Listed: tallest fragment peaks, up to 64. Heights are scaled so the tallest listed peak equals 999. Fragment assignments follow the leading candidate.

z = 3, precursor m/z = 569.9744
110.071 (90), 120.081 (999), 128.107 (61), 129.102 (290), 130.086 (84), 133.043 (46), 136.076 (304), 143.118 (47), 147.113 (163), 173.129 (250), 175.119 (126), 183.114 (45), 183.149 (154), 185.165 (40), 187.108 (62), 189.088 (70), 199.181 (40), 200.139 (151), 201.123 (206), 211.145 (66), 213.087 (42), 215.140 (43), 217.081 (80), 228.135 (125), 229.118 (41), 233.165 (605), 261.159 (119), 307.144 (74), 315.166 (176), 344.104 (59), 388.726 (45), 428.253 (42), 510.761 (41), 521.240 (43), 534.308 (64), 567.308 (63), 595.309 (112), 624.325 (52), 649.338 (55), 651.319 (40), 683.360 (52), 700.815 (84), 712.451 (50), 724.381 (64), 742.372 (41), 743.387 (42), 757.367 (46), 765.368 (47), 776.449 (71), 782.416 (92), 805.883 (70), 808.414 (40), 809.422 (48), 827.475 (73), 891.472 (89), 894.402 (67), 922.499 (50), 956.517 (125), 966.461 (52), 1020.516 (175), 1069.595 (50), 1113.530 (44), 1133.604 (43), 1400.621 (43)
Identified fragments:
m/z 175.119: y1
m/z 534.308: y4
m/z 776.449: y6
m/z 388.726: y6(2+)
m/z 891.472: y7
m/z 1020.516: y8
m/z 510.761: y8(2+)
m/z 1133.604: y9
m/z 567.308: y9(2+)
m/z 624.325: y10(2+)
m/z 724.381: y12(2+)
m/z 261.159: b2
m/z 712.451: y6-CH4SO
m/z 827.475: y7-CH4SO
m/z 956.517: y8-CH4SO
m/z 1069.595: y9-CH4SO
m/z 233.165: a2
m/z 315.166: int. SLN
m/z 428.253: int. ISLN
m/z 120.081: immonium F
Possible sequences:
  FISLNIEDGK(+57.02)LM(+15.99)VR (prob. 0.75)
Measured neutral mass: 1706.901 Da

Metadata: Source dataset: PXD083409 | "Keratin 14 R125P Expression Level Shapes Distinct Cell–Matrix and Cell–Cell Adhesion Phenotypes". The specimen is from Homo sapiens. Proteolytic enzyme: trypsin. Data acquired on Q Exactive HF.